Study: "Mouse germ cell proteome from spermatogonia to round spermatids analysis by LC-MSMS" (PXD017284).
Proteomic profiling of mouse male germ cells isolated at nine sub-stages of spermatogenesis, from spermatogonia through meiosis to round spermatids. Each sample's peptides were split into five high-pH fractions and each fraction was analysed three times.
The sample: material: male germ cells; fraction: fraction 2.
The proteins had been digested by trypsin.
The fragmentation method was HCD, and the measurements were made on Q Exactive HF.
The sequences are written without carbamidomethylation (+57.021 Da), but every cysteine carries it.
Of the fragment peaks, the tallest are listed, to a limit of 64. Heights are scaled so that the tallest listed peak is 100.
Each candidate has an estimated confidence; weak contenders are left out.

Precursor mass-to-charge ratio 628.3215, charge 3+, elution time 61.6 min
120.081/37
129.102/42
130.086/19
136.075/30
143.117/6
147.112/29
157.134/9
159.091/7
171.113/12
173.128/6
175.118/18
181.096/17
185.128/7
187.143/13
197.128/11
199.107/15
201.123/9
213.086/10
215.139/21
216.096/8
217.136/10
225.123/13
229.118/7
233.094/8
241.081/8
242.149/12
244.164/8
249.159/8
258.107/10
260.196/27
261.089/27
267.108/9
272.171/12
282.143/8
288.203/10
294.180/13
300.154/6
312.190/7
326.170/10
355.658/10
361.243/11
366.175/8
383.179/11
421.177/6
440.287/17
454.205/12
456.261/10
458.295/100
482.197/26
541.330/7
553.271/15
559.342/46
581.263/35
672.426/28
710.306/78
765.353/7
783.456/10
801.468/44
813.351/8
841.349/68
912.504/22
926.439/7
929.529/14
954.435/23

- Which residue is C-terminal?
  Lysine (K).

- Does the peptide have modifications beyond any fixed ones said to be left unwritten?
  No, there is none to report.

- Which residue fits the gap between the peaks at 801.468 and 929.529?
  Gap 128.061: glutamine (Q), residue mass 128.059.

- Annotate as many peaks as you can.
  147.112 y1; 260.196 y2; 361.243 y3; 458.295 y4; 559.342 y5; 672.426 y6; 801.468 y7; 929.529 y8; 216.096 b2; 482.197 b4; 581.263 b5; 710.306 b6; 355.658 b6 2+; 841.349 b7; 421.177 b7 2+; 954.435 b8; 129.102 y1-H2O; 130.086 y1-NH3; 440.287 y4-H2O; 541.330 y5-H2O; 783.456 y7-H2O; 912.504 y8-NH3; 456.261 y8-H2O 2+; 454.205 a4; 553.271 a5; 813.351 a7; 926.439 a8; 171.113 int. TP-CO; 181.096 int. TP-H2O; 187.143 int. IT-CO; 197.128 int. IT-H2O; 199.107 int. TP; 201.123 int. VE-CO; 215.139 int. IT; 229.118 int. VE; 233.094 int. EM-CO; 242.149 int. LQ; 258.107 int. QE; 261.089 int. EM; 267.108 int. EH; 282.143 int. TPT-H2O; 294.180 int. ITP-H2O; 300.154 int. TPT; 312.190 int. ITP; 366.175 int. EHV

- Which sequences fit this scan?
  SQEHVEMLQEITPTLK
Est. probability: 99%

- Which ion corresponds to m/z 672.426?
  Assignment for m/z 672.426: y6, i.e. the last 6 residues (ITPTLK), charge 1+.

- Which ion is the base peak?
  The ion y4 gives the peak at m/z 458.295; it corresponds to the last 4 residues (PTLK), charge 1+.

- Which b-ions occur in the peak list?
  b2, b4, b5, b6, b7 and b8.